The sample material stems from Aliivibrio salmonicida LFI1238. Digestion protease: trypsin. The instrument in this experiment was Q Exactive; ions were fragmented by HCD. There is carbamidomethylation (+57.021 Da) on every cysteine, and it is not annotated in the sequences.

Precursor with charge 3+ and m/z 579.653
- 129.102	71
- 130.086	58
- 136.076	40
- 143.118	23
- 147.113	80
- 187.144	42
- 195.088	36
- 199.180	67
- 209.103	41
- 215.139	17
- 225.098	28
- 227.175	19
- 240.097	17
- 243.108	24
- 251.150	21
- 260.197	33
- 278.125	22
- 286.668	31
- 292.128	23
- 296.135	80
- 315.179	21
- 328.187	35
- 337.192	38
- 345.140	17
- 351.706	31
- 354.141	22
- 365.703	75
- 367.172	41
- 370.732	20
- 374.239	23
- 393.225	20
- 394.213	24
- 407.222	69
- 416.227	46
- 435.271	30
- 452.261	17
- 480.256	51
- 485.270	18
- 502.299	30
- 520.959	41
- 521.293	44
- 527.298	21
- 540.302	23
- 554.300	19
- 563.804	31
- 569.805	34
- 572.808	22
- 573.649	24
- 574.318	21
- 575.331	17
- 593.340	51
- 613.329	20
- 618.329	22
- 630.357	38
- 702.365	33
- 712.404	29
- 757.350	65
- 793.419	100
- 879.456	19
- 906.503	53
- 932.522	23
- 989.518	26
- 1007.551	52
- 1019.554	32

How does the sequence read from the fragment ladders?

From precursor m/z 579.653 and charge 3+, the neutral mass comes to 1735.937 Da.

The y-ion series, read from the C-terminus, with a start of 19.018 (water plus a proton):
y1 147.113: +128.095 = K
y2 260.197: +113.084 = L/I
y3 374.239: +114.042 = N
y4 502.299: +128.060 = Q
y5 630.357: +128.058 = Q
y6 793.419: +163.062 = Y
y7 906.503: +113.084 = L/I
y8 1007.551: +101.048 = T
From the final y ion to the whole peptide (MH+): 729.39 = a gap (residues unknown)

Reading the b ions from the N-terminus, with a proton (1.007) as the start:
b ion 296.135: +295.128 = a gap (residues unknown)
b ion 367.172: +71.037 = A
b ion 480.256: +113.084 = L/I
b ion 593.340: +113.084 = L/I

Joining the ladders at b 593.340 and y 1007.551: 137.06 = H

These singly charged ions give only part of the sequence: <295.128>ALLHTLYQQNLK. Mass does not tell L from I, so L stands for either.

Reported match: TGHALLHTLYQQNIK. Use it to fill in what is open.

295.128: TGH, 295.128 by calculation
The peptide's calculated mass is 1735.937 Da.

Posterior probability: 99%
Peak annotations: 147.113 -> y1 +K, 260.197 -> y2 +I, 374.239 -> y3 +N, 502.299 -> y4 +Q, 630.357 -> y5 +Q, 793.419 -> y6 +Y, 906.503 -> y7 +L, 1007.551 -> y8 +T, 572.808 -> y9²⁺ +H, 296.135 -> b3 +TGH, 367.172 -> b4 +A, 480.256 -> b5 +L, 593.340 -> b6 +L, 365.703 -> b7²⁺ +H, 416.227 -> b8²⁺ +T, 554.300 -> b10²⁺ +LY, 618.329 -> b11²⁺ +Q, 129.102 -> y1-H2O, 130.086 -> y1-NH3, 485.270 -> y4-NH3, 613.329 -> y5-NH3, 563.804 -> y9-H2O²⁺, 712.404 -> y12-H2O²⁺, 278.125 -> b3-H2O, 575.331 -> b6-H2O, 407.222 -> b8-H2O²⁺, 452.261 -> a5, 573.649 -> p-H2O³⁺, 187.144 -> internal TL-CO, 195.088 -> internal GH, 199.180 -> internal LL-CO, 209.103 -> internal HA, 215.139 -> internal TL, 227.175 -> internal LL, 243.108 -> internal QN, 251.150 -> internal LH, 292.128 -> internal YQ, 435.271 -> internal HALL, 136.076 -> imm(Y)